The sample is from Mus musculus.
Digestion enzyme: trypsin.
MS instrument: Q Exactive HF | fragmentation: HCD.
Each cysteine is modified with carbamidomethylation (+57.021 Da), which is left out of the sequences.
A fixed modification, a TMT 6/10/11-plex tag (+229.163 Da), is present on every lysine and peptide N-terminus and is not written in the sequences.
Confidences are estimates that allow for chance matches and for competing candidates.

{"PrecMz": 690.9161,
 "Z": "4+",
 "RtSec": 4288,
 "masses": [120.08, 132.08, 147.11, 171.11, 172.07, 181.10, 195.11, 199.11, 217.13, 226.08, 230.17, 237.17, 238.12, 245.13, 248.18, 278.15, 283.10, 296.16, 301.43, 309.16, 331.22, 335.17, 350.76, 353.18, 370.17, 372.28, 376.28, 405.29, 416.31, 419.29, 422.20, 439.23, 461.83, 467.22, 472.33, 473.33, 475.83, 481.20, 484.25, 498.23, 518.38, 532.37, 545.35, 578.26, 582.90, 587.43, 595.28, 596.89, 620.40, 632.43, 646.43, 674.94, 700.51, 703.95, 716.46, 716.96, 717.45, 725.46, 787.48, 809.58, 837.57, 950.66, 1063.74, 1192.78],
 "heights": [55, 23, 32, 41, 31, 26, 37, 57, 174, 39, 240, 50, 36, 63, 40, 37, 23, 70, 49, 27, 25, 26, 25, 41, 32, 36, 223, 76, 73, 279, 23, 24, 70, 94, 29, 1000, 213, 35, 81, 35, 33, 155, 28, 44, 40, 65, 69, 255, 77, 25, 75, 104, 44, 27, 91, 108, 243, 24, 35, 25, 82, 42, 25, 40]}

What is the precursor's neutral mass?
The expression (m/z − 1.00728) × 4 evaluates to 2759.635 Da.

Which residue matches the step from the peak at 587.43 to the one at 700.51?
The spacing of 113.08 matches leucine or isoleucine (L/I), whose residue mass is 113.08.

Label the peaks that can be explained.
120.08 -> F immonium, 171.11 -> int TP-CO, 172.07 -> int GN, 181.10 -> int TP-H2O, 195.11 -> int PP, 199.11 -> int TP, 217.13 -> int PF-CO, 230.17 -> tag ion, 237.17 -> y2++, 245.13 -> int PF, 278.15 -> int TPP-H2O, 296.16 -> int TPP, 350.76 -> b2++, 353.18 -> int GTPP, 370.17 -> int PTGN, 376.28 -> y1, 419.29 -> b3++, 467.22 -> int PPTGN, 473.33 -> y2, 475.83 -> b4++, 498.23 -> int PTGNQ, 532.37 -> b5++, 587.43 -> b1, 595.28 -> int PPTGNQ, 596.89 -> b6++, 620.40 -> y3, 646.43 -> b7++, 674.94 -> b8++, 700.51 -> b2, 716.46 -> b9-H2O++, 716.96 -> b9-H2O++ isotope, 717.45 -> y4, 725.46 -> b9++, 809.58 -> a3, 837.57 -> b3, 950.66 -> b4, 1063.74 -> b5, 1192.78 -> b6

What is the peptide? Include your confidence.
KLHIIEVGTPPTGNQPFPK
How sure: firm
Could also be: none